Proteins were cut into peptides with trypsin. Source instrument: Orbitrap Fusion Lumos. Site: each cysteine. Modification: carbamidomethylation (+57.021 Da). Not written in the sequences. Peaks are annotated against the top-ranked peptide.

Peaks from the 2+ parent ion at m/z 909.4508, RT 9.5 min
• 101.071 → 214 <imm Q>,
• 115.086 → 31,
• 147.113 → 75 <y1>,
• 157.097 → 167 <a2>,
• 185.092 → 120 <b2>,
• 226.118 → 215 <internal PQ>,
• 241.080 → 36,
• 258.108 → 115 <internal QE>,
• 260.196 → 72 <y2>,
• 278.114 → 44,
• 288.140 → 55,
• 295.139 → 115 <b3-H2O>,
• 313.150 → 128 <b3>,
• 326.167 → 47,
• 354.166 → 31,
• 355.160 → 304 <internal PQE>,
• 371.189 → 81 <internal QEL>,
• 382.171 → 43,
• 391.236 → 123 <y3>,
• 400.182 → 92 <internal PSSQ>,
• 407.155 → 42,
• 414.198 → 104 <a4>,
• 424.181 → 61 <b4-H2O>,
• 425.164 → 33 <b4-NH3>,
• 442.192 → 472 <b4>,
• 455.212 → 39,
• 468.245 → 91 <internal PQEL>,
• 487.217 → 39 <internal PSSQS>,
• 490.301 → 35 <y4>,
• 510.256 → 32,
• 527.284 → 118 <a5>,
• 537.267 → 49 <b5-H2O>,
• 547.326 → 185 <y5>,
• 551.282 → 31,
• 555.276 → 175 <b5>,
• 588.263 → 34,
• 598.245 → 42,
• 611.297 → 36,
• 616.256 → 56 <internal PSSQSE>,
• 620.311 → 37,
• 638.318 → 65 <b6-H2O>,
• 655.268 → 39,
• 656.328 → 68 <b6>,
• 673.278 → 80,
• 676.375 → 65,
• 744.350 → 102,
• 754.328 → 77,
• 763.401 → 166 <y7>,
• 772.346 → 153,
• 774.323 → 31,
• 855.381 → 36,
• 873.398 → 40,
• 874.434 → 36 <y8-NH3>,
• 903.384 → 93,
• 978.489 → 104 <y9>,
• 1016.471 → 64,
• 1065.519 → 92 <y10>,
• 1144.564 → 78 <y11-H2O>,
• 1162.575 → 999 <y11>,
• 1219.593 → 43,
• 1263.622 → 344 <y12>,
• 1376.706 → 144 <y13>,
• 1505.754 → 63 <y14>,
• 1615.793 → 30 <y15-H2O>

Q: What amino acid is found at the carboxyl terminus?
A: Residue: lysine (K).

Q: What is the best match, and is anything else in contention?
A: SPQELTPSSQSEGVMLK, very high, 99%

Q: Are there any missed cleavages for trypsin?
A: No site was missed.

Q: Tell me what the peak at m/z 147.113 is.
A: m/z: 147.113 | Ion: y1 | Description: the last residue (K), charge 1+

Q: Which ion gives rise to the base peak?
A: It is y11 at m/z 1162.575: the last 11 residues (PSSQSEGVMLK), charge 1+.